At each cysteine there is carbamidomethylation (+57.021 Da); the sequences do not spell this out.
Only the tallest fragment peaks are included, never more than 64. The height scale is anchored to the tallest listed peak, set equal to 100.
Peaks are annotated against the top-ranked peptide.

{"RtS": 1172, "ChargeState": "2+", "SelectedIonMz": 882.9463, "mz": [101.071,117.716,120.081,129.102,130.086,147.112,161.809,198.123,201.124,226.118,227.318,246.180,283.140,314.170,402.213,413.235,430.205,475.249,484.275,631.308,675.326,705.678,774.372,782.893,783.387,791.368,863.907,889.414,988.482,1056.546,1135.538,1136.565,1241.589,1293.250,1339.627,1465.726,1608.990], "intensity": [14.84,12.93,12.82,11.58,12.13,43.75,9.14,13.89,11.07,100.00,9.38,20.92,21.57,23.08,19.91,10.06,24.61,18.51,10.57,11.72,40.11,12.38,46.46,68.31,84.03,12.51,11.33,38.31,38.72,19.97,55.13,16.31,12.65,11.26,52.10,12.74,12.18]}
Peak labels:
y1 +K	147.11
y2 +V	246.18
y4 +ND	475.25
y6 +AE	675.33
y8 +DV	889.41
y9 +V	988.48
y10 +F	1135.54
y12 +GF	1339.63
y14^2 +PQ	782.89
b2 +LS	201.12
y1-H2O	129.10
y1-NH3	130.09
y14-NH3^2	774.37
internal PQ-CO	198.12
internal PQ	226.12
internal PQG	283.14
internal VDV	314.17
internal PQGF	430.21
imm Q	101.07
imm F	120.08
Best candidate: LSPQGFFVDVAENDVK - firm, 99%
Modified residues: none
Elemental formula: C80H121N19O26
Monoisotopic mass: 1763.8730 Da
Precursor mass error: +2.8 ppm
Bonds covered: 9 of 15
Species: Dictyostelium discoideum

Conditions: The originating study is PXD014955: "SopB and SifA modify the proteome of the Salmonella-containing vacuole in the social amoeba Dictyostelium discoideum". Species listed for the study: Dictyostelium discoideum and Salmonella enterica subsp. enterica serovar Typhimurium str. 14028S. Vacuole-enriched fractions run on NuPAGE 4-12% gel, each lane cut into 10 slices, reduced, alkylated, in-gel trypsin digestion, C18 desalting; nano-LC (EASY-nLC 1000, 15 cm C18, 30 min gradient) on Q Exactive Plus, DDA top-10 HCD. Sample details: fraction: gel slice 1. Protein digestion was performed with trypsin. Acquired with HCD fragmentation.